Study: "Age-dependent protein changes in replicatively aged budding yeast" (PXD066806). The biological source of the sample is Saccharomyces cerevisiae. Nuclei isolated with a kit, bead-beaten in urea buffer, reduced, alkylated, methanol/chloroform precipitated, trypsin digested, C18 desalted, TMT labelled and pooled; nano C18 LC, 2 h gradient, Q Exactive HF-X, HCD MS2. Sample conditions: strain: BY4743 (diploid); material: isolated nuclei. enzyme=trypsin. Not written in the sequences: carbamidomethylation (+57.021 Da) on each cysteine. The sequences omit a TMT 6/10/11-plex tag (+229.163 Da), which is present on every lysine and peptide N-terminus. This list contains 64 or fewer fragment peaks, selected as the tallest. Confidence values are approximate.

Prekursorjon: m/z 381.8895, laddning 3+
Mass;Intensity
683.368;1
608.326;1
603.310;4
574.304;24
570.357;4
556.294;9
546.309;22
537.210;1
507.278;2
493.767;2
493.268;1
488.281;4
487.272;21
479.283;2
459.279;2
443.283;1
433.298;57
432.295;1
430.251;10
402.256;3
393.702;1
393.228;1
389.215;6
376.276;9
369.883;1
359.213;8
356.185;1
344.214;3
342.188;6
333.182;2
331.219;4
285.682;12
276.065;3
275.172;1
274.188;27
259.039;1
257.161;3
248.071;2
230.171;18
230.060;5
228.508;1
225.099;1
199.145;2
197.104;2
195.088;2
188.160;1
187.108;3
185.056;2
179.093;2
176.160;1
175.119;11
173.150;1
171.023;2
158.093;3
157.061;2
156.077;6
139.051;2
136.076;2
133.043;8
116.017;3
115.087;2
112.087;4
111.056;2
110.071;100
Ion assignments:
| m/z | ion |
|---|---|
| 376.276 | y1 |
| 433.298 | y2 |
| 570.357 | y3 |
| 285.682 | y3 2+ |
| 393.228 | y6 2+ |
| 359.213 | b1 |
| 430.251 | b2 |
| 487.272 | b3 |
| 574.304 | b4 |
| 356.185 | b5 2+ |
| 556.294 | b4-H2O |
| 331.219 | a1 |
| 402.256 | a2 |
| 459.279 | a3 |
| 546.309 | a4 |
| 195.088 | int HG |
| 197.104 | int SH-CO |
| 225.099 | int SH |
| 110.071 | Imm-H |
| 230.171 | whole tag |
Candidate sequences:
* EAGSHGK (99%)
Formula: C43[13C]8H84N12[15N]2O15
Monoisotopic mass: 1142.6450 Da
Error: +1.5 ppm
Share of listed intensity explained: 69%
Backbone bonds with an ion: 6 of 6
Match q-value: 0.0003
Precursor neutral mass: 1142.647 Da
Residues whose order the peaks leave open: none